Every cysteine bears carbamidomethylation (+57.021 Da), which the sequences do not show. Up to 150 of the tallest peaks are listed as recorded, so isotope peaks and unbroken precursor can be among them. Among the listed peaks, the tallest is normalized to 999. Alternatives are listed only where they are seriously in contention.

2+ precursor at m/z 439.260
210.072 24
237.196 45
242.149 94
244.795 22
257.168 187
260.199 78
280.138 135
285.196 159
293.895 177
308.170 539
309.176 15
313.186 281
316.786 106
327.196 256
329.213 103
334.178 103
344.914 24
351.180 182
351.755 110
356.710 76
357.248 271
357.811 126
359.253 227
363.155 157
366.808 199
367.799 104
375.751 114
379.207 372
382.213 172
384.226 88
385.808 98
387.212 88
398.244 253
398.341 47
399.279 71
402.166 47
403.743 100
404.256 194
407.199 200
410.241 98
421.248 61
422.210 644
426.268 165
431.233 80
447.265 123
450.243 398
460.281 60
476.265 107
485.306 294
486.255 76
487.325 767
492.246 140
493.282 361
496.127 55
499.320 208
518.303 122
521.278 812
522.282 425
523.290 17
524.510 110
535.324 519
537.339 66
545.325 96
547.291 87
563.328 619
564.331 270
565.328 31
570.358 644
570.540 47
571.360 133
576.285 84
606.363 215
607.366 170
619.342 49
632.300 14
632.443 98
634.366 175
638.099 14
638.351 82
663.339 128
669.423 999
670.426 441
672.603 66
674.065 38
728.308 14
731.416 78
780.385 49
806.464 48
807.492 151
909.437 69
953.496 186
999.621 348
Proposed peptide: AHVAAALPK
Certainty: 99%
Mods: none | Share of listed intensity explained: 38% | Bonds covered: 8 of 8 | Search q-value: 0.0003 | Neutral mass: 876.505 Da | Residues whose order the peaks leave open: none
Annotation:
242.149,int(VAA)
308.170,b3
309.176,b3 13C
313.186,int(VAAA)
357.248,y3
379.207,b4
403.743,y8++
450.243,b5
493.282,a6
499.320,y5
521.278,b6
522.282,b6 13C
523.290,b6 13C2
570.358,y6
571.360,y6 13C
634.366,b7
669.423,y7
670.426,y7 13C
731.416,b8

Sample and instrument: Enzyme: trypsin. Run on timsTOF Pro.